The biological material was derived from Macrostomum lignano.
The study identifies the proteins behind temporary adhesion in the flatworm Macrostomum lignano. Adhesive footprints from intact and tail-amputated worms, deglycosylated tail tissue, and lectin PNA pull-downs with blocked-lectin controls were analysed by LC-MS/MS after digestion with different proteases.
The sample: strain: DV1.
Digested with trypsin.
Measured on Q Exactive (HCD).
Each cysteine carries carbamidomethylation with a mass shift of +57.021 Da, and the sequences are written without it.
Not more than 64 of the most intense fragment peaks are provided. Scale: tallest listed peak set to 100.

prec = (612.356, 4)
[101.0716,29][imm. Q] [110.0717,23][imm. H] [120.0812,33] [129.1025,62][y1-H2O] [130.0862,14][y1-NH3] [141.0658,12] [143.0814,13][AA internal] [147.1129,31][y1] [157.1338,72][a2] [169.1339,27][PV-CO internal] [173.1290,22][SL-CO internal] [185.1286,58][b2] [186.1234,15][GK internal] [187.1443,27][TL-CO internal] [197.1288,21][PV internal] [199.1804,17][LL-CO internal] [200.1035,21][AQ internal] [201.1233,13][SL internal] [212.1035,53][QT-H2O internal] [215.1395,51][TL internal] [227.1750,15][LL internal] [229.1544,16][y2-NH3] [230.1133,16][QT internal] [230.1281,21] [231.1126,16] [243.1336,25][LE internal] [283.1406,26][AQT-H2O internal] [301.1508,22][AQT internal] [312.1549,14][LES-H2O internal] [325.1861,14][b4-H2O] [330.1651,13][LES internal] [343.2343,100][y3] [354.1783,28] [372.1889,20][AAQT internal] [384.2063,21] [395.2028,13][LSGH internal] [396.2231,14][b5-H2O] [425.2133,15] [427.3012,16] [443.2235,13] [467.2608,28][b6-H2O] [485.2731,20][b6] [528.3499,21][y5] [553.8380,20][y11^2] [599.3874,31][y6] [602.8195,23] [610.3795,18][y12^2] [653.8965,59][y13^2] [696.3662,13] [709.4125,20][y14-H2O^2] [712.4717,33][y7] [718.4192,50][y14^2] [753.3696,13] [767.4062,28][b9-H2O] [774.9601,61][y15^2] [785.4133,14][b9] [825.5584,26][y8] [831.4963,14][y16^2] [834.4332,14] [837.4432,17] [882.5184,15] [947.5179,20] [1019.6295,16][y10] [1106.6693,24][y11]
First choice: LAGTAAAQTLLESLSGHLLAGKPVK 0.99
Mods: none
Chemical formula: C109H188N30O33
Theoretical neutral mass: 2445.3955 Da
Bond coverage: 15 of 24
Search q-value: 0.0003